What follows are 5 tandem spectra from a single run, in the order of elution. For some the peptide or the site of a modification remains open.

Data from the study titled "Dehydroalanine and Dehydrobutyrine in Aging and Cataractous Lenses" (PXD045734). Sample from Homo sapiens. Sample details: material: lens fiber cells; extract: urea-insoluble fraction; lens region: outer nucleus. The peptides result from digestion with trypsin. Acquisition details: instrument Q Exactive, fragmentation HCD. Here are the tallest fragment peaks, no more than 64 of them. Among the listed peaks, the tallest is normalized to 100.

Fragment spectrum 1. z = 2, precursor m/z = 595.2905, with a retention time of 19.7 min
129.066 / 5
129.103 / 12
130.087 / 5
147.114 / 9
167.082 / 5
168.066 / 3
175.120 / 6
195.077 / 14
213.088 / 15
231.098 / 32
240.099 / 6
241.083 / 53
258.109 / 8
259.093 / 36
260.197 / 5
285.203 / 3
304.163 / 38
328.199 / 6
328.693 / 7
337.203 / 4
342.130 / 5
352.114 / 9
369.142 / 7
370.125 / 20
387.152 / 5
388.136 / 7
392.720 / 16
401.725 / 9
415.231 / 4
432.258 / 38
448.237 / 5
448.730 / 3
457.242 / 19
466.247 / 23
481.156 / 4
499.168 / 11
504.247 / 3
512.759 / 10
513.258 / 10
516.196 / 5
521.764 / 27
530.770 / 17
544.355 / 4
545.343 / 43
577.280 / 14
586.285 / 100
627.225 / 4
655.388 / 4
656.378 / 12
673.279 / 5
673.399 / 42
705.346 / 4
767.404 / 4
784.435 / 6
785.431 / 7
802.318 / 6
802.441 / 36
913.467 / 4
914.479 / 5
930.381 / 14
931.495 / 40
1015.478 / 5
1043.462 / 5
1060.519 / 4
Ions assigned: y1 = 175.120 | a2 = 231.098 | b2-H2O = 241.083 | b2 = 259.093 | y4-NH3²⁺ = 328.693 | y4²⁺ = 337.203 | b3-H2O = 370.125 | b3 = 388.136 | y5-H2O²⁺ = 392.720 | y5²⁺ = 401.725 | y6-H2O²⁺ = 457.242 | y6²⁺ = 466.247 | b4-H2O = 499.168 | y7-H2O²⁺ = 521.764 | y7²⁺ = 530.770 | precursor-H2O²⁺ = 586.285 | y4-H2O = 655.388 | y4-NH3 = 656.378 | b5 = 673.279 | y4 = 673.399 | y5-H2O = 784.435 | y5-NH3 = 785.431 | y5 = 802.441 | y6-H2O = 913.467 | y6 = 931.495 | b7 = 1015.478 | y7 = 1060.519
Assignment: EEEERWRR
Chance of being right: 98%
Mods: none; Backbone bonds with an ion: 6 of 7; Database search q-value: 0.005

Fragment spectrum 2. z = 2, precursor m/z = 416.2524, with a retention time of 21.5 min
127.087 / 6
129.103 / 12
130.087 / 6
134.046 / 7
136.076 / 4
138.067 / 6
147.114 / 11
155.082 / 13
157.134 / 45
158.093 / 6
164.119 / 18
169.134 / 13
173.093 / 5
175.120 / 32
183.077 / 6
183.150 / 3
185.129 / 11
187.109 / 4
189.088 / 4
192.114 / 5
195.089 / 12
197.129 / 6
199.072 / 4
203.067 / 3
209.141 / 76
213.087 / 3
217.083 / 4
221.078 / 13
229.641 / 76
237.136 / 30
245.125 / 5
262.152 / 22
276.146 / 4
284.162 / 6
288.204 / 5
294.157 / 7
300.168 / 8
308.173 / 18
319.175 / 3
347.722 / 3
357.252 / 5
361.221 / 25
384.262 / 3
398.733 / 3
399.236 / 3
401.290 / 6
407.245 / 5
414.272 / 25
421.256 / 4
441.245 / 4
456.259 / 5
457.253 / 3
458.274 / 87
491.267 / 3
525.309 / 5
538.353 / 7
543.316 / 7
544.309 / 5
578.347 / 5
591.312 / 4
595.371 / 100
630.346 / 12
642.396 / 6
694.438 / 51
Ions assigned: y1-NH3 = 158.093 | y1 = 175.120 | a2 = 209.141 | b2 = 237.136 | b3-H2O = 276.146 | y2 = 288.204 | b3 = 294.157 | int. GHL = 308.173 | y6²⁺ = 347.722 | y3-NH3 = 384.262 | y3 = 401.290 | precursor-H2O²⁺ = 407.245 | int. GHLL = 421.256 | y4 = 538.353 | b5 = 544.309 | y5-NH3 = 578.347 | y5 = 595.371 | y6 = 694.438
Assignment: HVGHLLR
Chance of being right: 99%
Mods: none; Backbone bonds with an ion: 6 of 6; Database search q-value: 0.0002

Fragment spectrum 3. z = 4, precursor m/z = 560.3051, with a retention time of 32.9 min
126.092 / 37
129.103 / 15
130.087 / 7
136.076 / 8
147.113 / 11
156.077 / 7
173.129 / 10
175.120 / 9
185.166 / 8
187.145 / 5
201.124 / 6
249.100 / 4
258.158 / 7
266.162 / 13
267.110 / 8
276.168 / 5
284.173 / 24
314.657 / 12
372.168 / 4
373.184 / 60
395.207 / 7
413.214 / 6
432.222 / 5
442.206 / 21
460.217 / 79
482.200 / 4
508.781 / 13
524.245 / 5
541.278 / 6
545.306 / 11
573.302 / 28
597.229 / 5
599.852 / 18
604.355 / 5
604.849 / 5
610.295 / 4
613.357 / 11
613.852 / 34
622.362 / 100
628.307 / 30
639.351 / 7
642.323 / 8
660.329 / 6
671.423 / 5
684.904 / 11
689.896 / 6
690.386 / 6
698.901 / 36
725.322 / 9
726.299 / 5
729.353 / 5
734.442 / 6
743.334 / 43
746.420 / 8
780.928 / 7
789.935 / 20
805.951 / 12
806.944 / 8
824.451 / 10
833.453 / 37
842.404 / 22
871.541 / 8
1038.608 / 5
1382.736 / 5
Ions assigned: no ion series assigned
Assignment: no reliable match

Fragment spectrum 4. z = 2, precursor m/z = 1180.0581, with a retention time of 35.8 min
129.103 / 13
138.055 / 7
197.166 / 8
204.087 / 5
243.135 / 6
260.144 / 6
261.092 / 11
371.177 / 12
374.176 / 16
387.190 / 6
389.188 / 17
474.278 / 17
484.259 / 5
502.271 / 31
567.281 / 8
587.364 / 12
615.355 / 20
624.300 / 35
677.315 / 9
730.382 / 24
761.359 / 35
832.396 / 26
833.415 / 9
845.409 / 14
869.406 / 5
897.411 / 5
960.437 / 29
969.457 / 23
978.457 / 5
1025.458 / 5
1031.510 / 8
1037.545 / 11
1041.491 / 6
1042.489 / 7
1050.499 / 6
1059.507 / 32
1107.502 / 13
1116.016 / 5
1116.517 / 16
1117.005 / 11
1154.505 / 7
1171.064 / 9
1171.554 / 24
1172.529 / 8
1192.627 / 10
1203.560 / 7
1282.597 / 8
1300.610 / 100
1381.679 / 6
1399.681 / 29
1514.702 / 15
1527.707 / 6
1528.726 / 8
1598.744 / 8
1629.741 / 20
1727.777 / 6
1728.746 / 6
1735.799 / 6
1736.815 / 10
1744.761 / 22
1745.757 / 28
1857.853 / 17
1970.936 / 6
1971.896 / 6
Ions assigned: y1-H2O = 129.103 | int. EI = 243.135 | b2 = 260.144 | int. ME = 261.092 | b3-H2O = 371.177 | int. MEI = 374.176 | y3-NH3 = 387.190 | b3 = 389.188 | a4 = 474.278 | b4-H2O = 484.259 | b4 = 502.271 | y4 = 567.281 | a5 = 587.364 | b5 = 615.355 | y5 = 624.300 | int. PSFHAH = 677.315 | b6 = 730.382 | y6 = 761.359 | y7 = 832.396 | b7 = 845.409 | b8 = 960.437 | y8 = 969.457 | b17²⁺ = 978.457 | a9 = 1031.510 | b9-H2O = 1041.491 | b18²⁺ = 1042.489 | y18²⁺ = 1050.499 | b9 = 1059.507 | y19-NH3²⁺ = 1107.502 | y19²⁺ = 1116.016 | y9 = 1116.517 | precursor-H2O²⁺ = 1171.064 | precursor-NH3²⁺ = 1171.554 | y10 = 1203.560 | y11-H2O = 1282.597 | y11 = 1300.610 | y12-H2O = 1381.679 | y12 = 1399.681 | y13 = 1514.702 | b13 = 1527.707 | b14 = 1598.744 | y14 = 1629.741 | b15 = 1735.799 | b15 M+1 = 1736.815 | y15 = 1744.761 | y15 M+1 = 1745.757 | y16 = 1857.853 | y17 = 1970.936
Assignment: KMEIIDDDVPSFHAHGYQEK
Chance of being right: 99%
Mods: none; Backbone bonds with an ion: 18 of 19; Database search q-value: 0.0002

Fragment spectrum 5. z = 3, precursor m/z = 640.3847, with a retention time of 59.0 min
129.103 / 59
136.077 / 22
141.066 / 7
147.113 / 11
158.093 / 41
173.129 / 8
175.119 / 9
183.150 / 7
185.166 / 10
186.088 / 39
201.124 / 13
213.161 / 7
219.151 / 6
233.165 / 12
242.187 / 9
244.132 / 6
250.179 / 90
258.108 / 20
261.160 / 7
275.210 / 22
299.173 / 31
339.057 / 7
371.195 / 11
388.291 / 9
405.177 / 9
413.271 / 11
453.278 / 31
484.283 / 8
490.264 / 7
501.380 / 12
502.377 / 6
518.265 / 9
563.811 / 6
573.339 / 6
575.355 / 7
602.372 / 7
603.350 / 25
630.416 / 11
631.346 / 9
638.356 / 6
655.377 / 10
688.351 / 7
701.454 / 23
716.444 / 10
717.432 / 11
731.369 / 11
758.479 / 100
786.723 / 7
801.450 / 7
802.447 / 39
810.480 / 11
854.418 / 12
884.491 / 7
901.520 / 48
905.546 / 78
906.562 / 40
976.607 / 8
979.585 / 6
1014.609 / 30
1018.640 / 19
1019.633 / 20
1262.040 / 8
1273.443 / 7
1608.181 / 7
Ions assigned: y1-H2O = 129.103 | y1 = 147.113 | a2 = 158.093 | int. VL-CO = 185.166 | b2 = 186.088 | int. VL = 213.161 | int. LF-CO = 233.165 | int. KL = 242.187 | int. DK = 244.132 | int. GAE = 258.108 | int. LF = 261.160 | y2 = 275.210 | b3 = 299.173 | int. GAEI = 371.195 | y3 = 388.291 | int. FGAE = 405.177 | y8²⁺ = 453.278 | y4 = 501.380 | y16³⁺ = 602.372 | y5 = 630.416 | b6-NH3 = 638.356 | b6 = 655.377 | y6 = 701.454 | y7 = 758.479 | b7 = 802.447 | b8-NH3 = 884.491 | b8 = 901.520 | y8 = 905.546 | b9 = 1014.609 | y9 = 1018.640
Assignment: NAIDKLFVLFGAEILKK
Chance of being right: 99%
Mods: none; Backbone bonds with an ion: 14 of 16; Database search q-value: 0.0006